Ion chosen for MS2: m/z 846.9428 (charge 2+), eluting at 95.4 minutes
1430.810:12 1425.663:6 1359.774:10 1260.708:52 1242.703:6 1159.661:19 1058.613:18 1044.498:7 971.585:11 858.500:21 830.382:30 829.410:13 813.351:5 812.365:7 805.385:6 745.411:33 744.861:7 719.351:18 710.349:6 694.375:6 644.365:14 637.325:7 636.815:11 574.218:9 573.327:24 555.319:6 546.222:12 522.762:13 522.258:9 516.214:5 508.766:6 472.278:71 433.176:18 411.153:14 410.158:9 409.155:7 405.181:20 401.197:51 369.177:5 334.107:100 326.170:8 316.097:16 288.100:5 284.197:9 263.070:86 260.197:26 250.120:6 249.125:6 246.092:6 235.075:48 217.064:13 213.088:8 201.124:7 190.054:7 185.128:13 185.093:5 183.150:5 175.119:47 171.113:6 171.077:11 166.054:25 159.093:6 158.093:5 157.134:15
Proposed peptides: {"N[+0.9840]M[+15.9949]AVTTSLITATPDLK": 0.99}
Modifications: deamidation on N1 and oxidation on M2
Molecular formula: C72H125N17O27S
Precursor mass error: +3.5 ppm
Intensity explained: 60%
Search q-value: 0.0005
Observed mass: 1691.871 Da
Order taken from the database: N1-M2, P13-D14, L15-K16
Fragment annotation: 260.197 = y2+ +LK, 472.278 = y4+ +PD, 573.327 = y5+ +T, 644.365 = y6+ +A, 745.411 = y7+ +T, 858.500 = y8+ +I, 971.585 = y9+ +L, 1058.613 = y10+ +S, 1159.661 = y11+ +T, 1260.708 = y12+ +T, 1359.774 = y13+ +V, 1430.810 = y14+ +A, 263.070 = b2+ +N[+0.9840]M[+15.9949], 334.107 = b3+ +A, 433.176 = b4+ +V, 555.319 = y5-H2O+, 1242.703 = y12-H2O+, 316.097 = b3-H2O+, 369.177 = b4-CH4SO+, 516.214 = b5-H2O+, 235.075 = a2+, 405.181 = a4+, 171.113 = internal-AV, 185.093 = internal-PD-CO, 201.124 = internal-VT, 213.088 = internal-PD, 326.170 = internal-PDL

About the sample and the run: The material is from Bombyx mori. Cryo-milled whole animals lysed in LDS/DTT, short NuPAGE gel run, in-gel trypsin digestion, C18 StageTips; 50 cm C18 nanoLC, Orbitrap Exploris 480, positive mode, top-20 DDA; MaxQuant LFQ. The sample: material: whole animal; time: egg, freshly laid (white); stage: egg. Proteins were proteolysed with trypsin. Fragmentation: HCD; instrument: Orbitrap Exploris 480.